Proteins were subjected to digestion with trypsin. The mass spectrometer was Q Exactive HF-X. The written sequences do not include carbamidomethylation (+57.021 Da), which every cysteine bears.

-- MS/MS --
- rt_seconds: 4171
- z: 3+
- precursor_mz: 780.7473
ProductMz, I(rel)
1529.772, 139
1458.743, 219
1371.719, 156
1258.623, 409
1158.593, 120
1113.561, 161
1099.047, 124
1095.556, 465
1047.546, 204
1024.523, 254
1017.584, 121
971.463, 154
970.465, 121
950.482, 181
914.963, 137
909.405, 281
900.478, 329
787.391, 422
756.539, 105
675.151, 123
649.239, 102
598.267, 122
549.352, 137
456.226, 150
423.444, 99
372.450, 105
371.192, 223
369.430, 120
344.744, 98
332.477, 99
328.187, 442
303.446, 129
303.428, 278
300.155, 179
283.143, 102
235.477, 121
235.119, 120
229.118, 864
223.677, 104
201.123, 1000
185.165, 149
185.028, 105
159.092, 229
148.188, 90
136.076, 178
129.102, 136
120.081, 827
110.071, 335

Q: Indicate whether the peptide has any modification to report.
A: No modification to report.

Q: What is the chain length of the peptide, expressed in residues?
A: Residues: 21.

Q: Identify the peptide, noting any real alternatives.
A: DLVLAADLASLYAMTQDKVFR
Confidence: 99%

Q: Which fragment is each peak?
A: 120.081 is Imm-F; 136.076 is Imm-Y; 201.123 is a2; 229.118 is b2; 300.155 is int. ADL; 328.187 is b3; 371.192 is int. LAAD; 549.352 is y4; 914.963 is y16²⁺; 950.482 is y17²⁺; 1024.523 is y8; 1047.546 is y19-H2O²⁺; 1095.556 is y9; 1258.623 is y10; 1371.719 is y11; 1458.743 is y12; 1529.772 is y13